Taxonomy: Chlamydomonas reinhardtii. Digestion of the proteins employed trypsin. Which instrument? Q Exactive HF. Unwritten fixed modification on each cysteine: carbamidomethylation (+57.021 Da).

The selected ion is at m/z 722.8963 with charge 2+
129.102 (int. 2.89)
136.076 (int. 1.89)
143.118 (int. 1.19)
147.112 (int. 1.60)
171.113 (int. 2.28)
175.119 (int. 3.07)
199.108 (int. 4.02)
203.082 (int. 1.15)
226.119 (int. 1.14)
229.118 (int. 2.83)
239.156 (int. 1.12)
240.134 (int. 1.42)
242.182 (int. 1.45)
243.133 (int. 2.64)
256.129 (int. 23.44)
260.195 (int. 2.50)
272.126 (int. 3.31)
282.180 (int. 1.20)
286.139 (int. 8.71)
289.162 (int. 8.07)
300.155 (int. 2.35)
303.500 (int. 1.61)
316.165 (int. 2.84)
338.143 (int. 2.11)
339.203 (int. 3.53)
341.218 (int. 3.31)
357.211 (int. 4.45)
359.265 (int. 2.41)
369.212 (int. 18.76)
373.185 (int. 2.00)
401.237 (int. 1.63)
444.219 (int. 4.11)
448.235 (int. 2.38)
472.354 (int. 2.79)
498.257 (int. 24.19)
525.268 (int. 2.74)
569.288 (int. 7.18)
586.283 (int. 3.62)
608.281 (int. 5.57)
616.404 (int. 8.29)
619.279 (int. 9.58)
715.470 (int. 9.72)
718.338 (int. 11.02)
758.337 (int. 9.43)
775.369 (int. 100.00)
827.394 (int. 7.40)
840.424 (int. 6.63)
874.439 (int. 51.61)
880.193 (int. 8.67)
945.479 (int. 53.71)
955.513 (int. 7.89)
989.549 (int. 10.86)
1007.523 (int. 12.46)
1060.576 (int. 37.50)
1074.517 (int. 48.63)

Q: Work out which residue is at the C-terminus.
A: That is lysine (K).

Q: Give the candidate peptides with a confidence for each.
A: {"IDGVANCVGSIVLK": 0.99}

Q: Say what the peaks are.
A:
y1: 147.112
y2: 260.195
y3: 359.265
y4: 472.354
y6: 616.404
y7: 715.470
y9: 989.549
y10: 1060.576
b2: 229.118
b3: 286.139
y1-H2O: 129.102